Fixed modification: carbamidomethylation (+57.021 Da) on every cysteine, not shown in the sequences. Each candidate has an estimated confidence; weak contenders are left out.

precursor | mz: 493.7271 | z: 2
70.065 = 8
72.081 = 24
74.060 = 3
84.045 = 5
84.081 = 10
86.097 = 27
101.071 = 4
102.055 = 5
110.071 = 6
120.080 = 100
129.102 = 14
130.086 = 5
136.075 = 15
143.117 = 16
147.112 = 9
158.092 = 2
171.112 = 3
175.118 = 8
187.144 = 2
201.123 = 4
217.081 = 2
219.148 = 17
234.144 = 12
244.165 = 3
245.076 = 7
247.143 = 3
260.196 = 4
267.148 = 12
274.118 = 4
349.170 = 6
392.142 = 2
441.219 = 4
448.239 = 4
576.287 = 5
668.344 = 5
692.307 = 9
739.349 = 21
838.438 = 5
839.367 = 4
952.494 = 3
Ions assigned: y1 +K (147.112); y2 +S (234.144); y3 +D (349.170); y4 +V (448.239); y6 +DE (692.307); y7 +F (839.367); y1-H2O (129.102); y1-NH3 (130.086); a2 (267.148); DE-CO internal (217.081); DE internal (245.076); FDE internal (392.142); V immonium (72.081); E-H2O immonium (84.045); K-NH3 immonium (84.081); E immonium (102.055); F immonium (120.080)
Ranked matches:
  FFDEVDSK - 99%
Modifications: none; Error: +0.4 ppm; Explained intensity: 58%; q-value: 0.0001; Protein match: Complex I assembly factor ACAD9, mitochondrial (MEDL_4068, A0A8S3PXC1); Residues: 612-619; Observed mass: 985.440 Da

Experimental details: Species: Mytilus edulis. Cleaved with trypsin. Acquisition was done on Q Exactive.